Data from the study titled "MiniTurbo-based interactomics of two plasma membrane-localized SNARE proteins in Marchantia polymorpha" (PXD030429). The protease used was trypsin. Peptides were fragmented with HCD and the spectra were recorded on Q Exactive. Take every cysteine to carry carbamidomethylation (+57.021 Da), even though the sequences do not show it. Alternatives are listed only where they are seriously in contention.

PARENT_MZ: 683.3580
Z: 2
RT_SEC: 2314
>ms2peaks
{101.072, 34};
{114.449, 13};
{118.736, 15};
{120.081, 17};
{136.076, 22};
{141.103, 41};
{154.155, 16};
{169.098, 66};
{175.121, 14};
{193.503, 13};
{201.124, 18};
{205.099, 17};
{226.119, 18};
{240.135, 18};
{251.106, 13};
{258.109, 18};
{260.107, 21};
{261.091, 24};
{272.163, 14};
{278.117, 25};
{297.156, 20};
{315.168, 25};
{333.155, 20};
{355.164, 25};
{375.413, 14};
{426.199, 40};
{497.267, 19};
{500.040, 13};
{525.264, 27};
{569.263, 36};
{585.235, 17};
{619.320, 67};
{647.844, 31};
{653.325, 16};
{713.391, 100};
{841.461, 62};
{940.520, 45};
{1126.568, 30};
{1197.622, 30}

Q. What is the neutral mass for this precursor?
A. That works out to 1364.701 Da: (m/z − 1.00728) × 2.

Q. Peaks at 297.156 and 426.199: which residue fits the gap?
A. Observed 129.043, residue mass 129.043, matched to glutamate (E).

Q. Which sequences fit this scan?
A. APAGEVQPVAEAAR
Confidence: 99%

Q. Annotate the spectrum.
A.
y1: 175.12
y7: 713.39
y8: 841.46
y9: 940.52
y11: 1126.57
y12: 1197.62
y13^2: 647.84
b2: 169.10
b3: 240.14
b4: 297.16
b5: 426.20
b6: 525.26
b7: 653.33
a2: 141.10
int QP: 226.12
int AGE: 258.11
int PAGE: 355.16
immonium Q: 101.07

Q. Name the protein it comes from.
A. Ribonuclease (AXG93_1027s1120, A0A176W327), residues 221 to 234.

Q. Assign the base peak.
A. m/z 713.391 is identified as y7, representing the last 7 residues (PVAEAAR), charge 1+.

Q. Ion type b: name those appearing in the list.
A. b2, b3, b4, b5, b6 and b7.